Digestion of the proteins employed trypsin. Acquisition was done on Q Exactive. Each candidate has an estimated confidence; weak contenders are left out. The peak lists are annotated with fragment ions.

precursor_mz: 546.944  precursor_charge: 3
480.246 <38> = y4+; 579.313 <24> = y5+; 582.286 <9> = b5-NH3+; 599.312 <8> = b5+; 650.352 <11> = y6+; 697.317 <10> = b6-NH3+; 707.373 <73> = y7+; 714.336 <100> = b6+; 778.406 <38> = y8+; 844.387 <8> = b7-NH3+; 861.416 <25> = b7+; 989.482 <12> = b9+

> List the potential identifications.
- KLENNDFAGAVFEGK: 0.99

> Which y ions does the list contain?
y4, y5, y6, y7 and y8.

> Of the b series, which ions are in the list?
b5, b6, b7 and b9.